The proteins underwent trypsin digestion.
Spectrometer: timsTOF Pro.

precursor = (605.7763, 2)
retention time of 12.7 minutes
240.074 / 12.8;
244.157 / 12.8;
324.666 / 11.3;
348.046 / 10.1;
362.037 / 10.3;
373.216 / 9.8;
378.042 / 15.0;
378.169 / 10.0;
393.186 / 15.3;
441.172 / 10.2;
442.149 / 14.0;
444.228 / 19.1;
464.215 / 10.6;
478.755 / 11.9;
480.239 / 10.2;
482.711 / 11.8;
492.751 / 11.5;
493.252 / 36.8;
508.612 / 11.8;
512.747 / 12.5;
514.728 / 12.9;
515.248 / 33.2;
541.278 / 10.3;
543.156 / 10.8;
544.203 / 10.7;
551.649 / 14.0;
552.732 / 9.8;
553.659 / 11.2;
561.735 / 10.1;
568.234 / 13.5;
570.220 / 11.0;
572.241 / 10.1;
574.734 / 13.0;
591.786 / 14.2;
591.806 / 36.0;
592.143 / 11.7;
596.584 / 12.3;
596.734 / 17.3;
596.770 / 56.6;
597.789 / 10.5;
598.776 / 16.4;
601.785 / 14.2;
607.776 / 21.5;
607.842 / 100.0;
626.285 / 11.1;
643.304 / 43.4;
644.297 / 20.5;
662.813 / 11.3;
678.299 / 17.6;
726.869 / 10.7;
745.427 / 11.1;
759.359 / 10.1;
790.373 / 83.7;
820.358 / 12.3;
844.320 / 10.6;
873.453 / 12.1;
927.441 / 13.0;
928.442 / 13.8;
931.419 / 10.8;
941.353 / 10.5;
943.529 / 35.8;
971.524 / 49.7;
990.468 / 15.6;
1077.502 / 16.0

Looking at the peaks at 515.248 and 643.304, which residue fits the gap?
Measured gap 128.056 versus residue mass 128.059: a match to glutamine (Q).

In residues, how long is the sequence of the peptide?
It contains 10 residues.

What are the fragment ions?
515.248 y4 | 643.304 y5 +Q | 790.373 y6 +F | 927.441 y7 +H | 464.215 y7^2 | 512.747 y8^2 +P | 568.234 b5 | 626.285 y5-NH3 | 678.299 b6-H2O | 596.770 precursor-H2O^2 | 928.442 y7 isotope

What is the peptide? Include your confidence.
* EGPHFQPNER, 99%